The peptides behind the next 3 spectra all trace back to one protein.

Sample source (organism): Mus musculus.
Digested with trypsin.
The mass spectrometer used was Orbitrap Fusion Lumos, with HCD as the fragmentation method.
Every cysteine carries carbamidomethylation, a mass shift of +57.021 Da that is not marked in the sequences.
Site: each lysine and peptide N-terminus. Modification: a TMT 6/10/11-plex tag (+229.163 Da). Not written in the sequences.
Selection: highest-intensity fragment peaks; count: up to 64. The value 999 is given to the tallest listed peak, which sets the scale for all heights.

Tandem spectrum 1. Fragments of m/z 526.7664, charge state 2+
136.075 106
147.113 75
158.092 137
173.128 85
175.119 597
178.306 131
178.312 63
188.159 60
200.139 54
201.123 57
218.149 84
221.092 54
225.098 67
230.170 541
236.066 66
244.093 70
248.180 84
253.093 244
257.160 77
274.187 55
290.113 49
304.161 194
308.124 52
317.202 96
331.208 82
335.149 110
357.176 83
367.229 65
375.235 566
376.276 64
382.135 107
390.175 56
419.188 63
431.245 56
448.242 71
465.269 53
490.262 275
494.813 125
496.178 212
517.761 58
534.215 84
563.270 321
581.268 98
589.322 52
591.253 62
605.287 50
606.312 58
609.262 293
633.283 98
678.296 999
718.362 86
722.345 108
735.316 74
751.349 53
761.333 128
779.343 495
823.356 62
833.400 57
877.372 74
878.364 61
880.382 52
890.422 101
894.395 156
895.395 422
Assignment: SMDDTVR
Conf.: 0.99
Peaks accounted for:
158.092 y1-NH3
173.128 TV-CO internal
175.119 y1
201.123 TV internal
230.170 whole tag
257.160 y2-NH3
274.187 y2
317.202 b1
375.235 y3
448.242 b2
490.262 y4
517.761 parent-H2O++
563.270 b3
605.287 y5
678.296 b4
751.349 a5
761.333 b5-H2O
779.343 b5

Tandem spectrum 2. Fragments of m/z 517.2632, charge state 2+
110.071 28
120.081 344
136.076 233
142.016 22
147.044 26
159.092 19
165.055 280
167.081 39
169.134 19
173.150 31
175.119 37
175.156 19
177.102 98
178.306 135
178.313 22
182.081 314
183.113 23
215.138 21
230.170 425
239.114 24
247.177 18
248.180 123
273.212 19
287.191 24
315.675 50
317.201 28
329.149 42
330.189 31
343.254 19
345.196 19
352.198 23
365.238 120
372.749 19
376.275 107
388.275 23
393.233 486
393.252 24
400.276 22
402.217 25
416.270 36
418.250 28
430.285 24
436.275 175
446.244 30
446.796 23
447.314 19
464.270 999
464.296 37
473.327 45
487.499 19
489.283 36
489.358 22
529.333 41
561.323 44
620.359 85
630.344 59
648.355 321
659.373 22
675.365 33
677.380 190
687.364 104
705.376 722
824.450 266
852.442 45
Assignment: YAPSGFY
Conf.: 0.98
Peaks accounted for:
120.081 Imm-F
136.076 Imm-Y
182.081 y1
230.170 whole tag
329.149 y2
365.238 a1
393.233 b1
436.275 a2
464.270 b2
561.323 b3
620.359 a4
630.344 b4-H2O
648.355 b4
677.380 a5
687.364 b5-H2O
705.376 b5
824.450 a6
852.442 b6

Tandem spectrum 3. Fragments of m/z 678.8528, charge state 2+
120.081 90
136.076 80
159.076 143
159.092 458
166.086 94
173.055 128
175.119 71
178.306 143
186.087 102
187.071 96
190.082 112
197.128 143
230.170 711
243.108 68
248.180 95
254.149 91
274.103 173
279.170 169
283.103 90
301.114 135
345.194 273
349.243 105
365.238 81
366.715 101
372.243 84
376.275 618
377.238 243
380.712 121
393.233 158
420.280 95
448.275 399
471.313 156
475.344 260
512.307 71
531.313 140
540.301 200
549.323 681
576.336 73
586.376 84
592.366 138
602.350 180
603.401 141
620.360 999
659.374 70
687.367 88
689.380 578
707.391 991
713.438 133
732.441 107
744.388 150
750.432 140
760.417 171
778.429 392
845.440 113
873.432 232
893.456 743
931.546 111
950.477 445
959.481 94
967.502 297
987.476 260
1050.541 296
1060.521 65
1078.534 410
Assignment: FATASADGQIF
Conf.: 0.99
Peaks accounted for:
120.081 Imm-F
159.076 AS internal
166.086 y1
173.055 DG internal
186.087 GQ internal
187.071 AD internal
230.170 whole tag
274.103 SAD internal
279.170 y2
301.114 DGQ internal
349.243 a1
377.238 b1
420.280 a2
448.275 b2
531.313 b3-H2O
549.323 b3
592.366 a4
602.350 b4-H2O
620.360 b4
689.380 b5-H2O
707.391 b5
750.432 a6
760.417 b6-H2O
778.429 b6
893.456 b7
950.477 b8
1050.541 a9
1060.521 b9-H2O
1078.534 b9

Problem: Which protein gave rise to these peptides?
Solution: WD repeat-containing protein 1 (Wdr1, O88342).

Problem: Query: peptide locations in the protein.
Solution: YAPSGFY (66-72), FATASADGQIF (204-214), SMDDTVR (383-389).

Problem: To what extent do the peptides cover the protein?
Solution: The sequence coverage is 25 of 606 residues, equal to 4%.